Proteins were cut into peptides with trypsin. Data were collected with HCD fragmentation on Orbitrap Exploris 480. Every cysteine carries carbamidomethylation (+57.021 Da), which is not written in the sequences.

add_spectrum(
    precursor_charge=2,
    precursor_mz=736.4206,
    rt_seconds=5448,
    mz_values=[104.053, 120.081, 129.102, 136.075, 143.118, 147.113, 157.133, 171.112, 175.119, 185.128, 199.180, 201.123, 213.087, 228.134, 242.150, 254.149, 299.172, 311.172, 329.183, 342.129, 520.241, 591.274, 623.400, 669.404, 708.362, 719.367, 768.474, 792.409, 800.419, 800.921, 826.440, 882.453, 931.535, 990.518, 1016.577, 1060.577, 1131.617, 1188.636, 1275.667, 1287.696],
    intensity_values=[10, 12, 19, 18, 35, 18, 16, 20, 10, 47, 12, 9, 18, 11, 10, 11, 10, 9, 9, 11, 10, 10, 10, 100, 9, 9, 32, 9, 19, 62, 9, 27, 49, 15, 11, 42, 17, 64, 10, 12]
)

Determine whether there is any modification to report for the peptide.
No, none to report.

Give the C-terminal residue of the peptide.
R, arginine.

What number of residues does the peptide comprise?
It contains 14 residues.

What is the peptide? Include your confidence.
IAVGAEYVPNLLGR
Estimated confidence: near certain, 99%
Close rivals: none

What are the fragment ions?
m/z 175.119: y1
m/z 669.404: y6
m/z 768.474: y7
m/z 931.535: y8
m/z 1060.577: y9
m/z 1131.617: y10
m/z 1188.636: y11
m/z 1287.696: y12
m/z 185.128: b2
m/z 157.133: a2
m/z 228.134: int NL
m/z 299.172: int AVGA
m/z 311.172: int VPN
m/z 136.075: imm(Y)
Apparently also in the isolation window: GIASLYPDINGLSALKEEASR (3+, m/z 735.39): b2 171.112, b3 242.150, b4 329.183, y5 591.274, y6 719.367, y9 990.518